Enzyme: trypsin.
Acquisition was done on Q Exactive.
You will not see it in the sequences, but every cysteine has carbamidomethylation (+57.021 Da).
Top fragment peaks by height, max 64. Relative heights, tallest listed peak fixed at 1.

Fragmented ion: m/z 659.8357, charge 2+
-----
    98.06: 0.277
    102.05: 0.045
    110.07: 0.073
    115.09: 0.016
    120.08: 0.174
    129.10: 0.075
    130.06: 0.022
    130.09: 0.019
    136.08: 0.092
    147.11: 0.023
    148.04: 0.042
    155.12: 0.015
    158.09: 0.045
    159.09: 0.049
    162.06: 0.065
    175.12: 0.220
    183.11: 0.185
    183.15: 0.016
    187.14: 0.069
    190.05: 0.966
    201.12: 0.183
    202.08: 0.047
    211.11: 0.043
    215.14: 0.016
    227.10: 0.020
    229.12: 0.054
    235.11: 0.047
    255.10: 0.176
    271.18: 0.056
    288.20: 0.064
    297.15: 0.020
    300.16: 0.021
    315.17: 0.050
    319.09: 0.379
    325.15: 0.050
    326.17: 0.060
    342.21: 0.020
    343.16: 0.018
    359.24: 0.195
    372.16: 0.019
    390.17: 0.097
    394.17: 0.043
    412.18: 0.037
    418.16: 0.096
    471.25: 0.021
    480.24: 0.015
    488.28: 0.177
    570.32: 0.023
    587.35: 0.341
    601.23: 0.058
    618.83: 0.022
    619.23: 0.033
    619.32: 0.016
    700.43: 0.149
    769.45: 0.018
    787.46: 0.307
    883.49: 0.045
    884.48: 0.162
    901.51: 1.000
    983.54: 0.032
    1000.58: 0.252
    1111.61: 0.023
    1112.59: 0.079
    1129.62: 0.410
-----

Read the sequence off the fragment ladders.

The precursor has m/z 659.8357 and charge 2+, which gives a neutral mass of 1317.657 Da.

Starting from water plus a proton (19.018), the y series reads from the C-terminus:
y1 175.12: +156.10 = R
y2 288.20: +113.08 = L/I
y3 359.24: +71.04 = A
y4 488.28: +129.04 = E
y5 587.35: +99.07 = V
y6 700.43: +113.08 = L/I
y7 787.46: +87.03 = S
y8 901.51: +114.05 = N
y9 1000.58: +99.07 = V
y10 1129.62: +129.04 = E
Whole peptide (MH+) minus the last y ion: 189.04 = M(+15.99) with the terminal +42.01

For the b series, read from the N-terminus and start from a proton (1.007):
b1 190.05: +189.04 = M(+15.99) with the terminal +42.01
b2 319.09: +129.04 = E
b3 418.16: +99.07 = V
b5 619.23: +201.07 = a gap that could be N + S

Record: peptide [Acetyl]-M[Oxidation]EVNSIVEALR, matched; mass 1317.660 Da, calculated. The ladders do not distinguish L from I.

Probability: 99%
Peak annotations: 901.51 -> y8 | 190.05 -> b1 | 1129.62 -> y10 | 319.09 -> b2 | 587.35 -> y5 | 787.46 -> y7 | 1000.58 -> y9 | 175.12 -> y1 | 359.24 -> y3 | 183.11 -> internal SI-H2O | 201.12 -> internal SI | 488.28 -> y4 | 255.10 -> b2-CH4SO | 884.48 -> y8-NH3 | 700.43 -> y6 | 390.17 -> a3 | 418.16 -> b3 | 1112.59 -> y10-NH3 | 162.06 -> a1 | 288.20 -> y2 | 601.23 -> b5-H2O | 271.18 -> y2-NH3 | 229.12 -> internal EV | 325.15 -> internal EVN-H2O | 315.17 -> internal NSI | 202.08 -> internal NS | 883.49 -> y8-H2O | 102.05 -> E immonium | 158.09 -> y1-NH3 | 211.11 -> internal EV-H2O | 619.23 -> b5 | 1111.61 -> y10-H2O | 570.32 -> y5-NH3 | 471.25 -> y4-NH3 | 300.16 -> internal VEA | 297.15 -> internal NSI-H2O | 342.21 -> y6-NH3²⁺ | 343.16 -> internal EVN | 769.45 -> y7-H2O